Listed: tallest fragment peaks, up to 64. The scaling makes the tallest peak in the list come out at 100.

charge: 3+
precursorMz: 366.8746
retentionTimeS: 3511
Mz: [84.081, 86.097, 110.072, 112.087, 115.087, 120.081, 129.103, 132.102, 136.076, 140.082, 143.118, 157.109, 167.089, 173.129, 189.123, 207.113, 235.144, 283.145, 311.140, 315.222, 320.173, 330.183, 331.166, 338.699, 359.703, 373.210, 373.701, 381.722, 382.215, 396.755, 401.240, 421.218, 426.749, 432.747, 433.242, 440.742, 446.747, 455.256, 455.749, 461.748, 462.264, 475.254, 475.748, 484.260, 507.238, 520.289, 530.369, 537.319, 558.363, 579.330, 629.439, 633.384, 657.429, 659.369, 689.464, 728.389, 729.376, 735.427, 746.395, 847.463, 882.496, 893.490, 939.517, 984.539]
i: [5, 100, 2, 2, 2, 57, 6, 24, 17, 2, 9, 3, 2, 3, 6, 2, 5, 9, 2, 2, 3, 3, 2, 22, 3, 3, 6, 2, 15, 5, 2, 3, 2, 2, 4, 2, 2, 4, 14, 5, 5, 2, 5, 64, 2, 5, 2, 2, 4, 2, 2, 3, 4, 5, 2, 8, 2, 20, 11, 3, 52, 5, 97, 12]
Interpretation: RYTVRSFGI
Estimated probability: 99%
Elemental formula: C50H79N15O13; Monoisotopic mass: 1097.5982 Da; Precursor error: +3.4 ppm; Explained intensity: 55%; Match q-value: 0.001; From protein: Large ribosomal subunit protein uL5 (RPL11, P62913); Residues: 54-62; Observed mass: 1097.602 Da; Stretches of unproven order: R1-Y2
Explained peaks:
m/z 86.097: immonium L/I
m/z 484.260: b8++
m/z 120.081: immonium F
m/z 132.102: y1
m/z 338.699: b5++
m/z 136.076: immonium Y
m/z 382.215: b6++
m/z 455.749: b7++
m/z 746.395: b6-NH3
m/z 373.701: b6-NH3++
m/z 189.123: y2
m/z 659.369: b5-NH3
m/z 520.289: b4
m/z 475.748: b8-NH3++
m/z 421.218: b3
m/z 320.173: b2
m/z 373.210: b6-H2O++
m/z 330.183: b5-NH3++
m/z 579.330: y5
m/z 112.087: immonium R-NH3
m/z 475.254: b8-H2O++
m/z 446.747: b7-H2O++

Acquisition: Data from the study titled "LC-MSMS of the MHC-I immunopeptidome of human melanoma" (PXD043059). The sample comes from Homo sapiens. Sample details: extract: MHC class I immunoprecipitated peptides. No digest: the peptides were measured without adding a protease. The experiment used orbitrap as its mass spectrometer.